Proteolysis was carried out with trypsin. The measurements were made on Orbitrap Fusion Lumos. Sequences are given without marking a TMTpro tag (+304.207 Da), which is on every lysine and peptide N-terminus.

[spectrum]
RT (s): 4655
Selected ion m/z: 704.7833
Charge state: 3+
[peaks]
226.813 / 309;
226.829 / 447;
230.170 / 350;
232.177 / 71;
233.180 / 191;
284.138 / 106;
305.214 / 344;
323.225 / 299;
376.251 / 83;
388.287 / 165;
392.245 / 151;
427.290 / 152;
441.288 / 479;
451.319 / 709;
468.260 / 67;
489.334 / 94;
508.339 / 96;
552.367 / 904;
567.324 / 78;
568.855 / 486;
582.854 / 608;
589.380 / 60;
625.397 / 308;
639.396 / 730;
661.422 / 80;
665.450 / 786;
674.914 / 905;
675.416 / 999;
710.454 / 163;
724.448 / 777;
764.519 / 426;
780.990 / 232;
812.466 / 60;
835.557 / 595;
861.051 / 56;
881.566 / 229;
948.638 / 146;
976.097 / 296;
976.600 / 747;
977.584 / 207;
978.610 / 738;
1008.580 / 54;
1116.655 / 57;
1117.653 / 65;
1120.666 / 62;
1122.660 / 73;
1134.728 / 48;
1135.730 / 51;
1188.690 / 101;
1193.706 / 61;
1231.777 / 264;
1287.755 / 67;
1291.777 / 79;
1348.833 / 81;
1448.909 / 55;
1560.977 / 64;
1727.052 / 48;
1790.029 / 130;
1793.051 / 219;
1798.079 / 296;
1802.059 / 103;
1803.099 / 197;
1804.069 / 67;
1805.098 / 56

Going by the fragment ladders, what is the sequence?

Precursor m/z 704.7833 at 3+ works out to 2111.328 Da neutral mass.

Take water plus a proton (19.018) as the start and read the y series from the C-terminus:
y1 451.319: +432.301 = K(+304.21)
y2 552.367: +101.048 = T
y3 665.450: +113.083 = L/I
y4 764.519: +99.069 = V
y5 835.557: +71.038 = A
y6 948.638: +113.081 = L/I
y7 1134.728: +186.090 = W
y8 1231.777: +97.049 = P
What remains between the final y ion and the whole peptide (MH+)? 880.56 = a gap (residues unknown)

b ladder (N-terminus first), start = proton (1.007):
b1 392.245: +391.238 = S with the terminal +304.21
b3 881.566: +489.321 = a gap that could be G + K(+304.21)
b 1348.833: +467.267 = a gap (residues unknown)
b 1560.977: +212.144 = a gap that could be L/I + V
What is left from the last b ion to MH+ less water: 533.35 = a gap that could be K(+304.21) + T

From these steps alone: S(489.321 Da)PWLAVLTK. I and L are not distinguished.

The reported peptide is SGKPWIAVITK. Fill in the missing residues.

489.321 = GK(+304.21) (calculated 489.324)
Whole peptide: calculated 2111.329 Da, measured 2111.328.

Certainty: high, 99%
Identified fragments:
- PW internal, 284.138
- whole tag, 305.214
- b1, 392.245
- b3 2+, 441.288
- y1, 451.319
- PWIA internal, 468.260
- y2, 552.367
- PWIAV internal, 567.324
- b5 2+, 582.854
- b6 2+, 639.396
- y3, 665.450
- b7 2+, 674.914
- b7 2+ 13C, 675.416
- b8 2+, 724.448
- y4, 764.519
- b9 2+, 780.990
- y5, 835.557
- y10 2+, 861.051
- b3, 881.566
- y6, 948.638
- y7, 1134.728
- y7 13C, 1135.730
- y8, 1231.777
- b7, 1348.833
- b9, 1560.977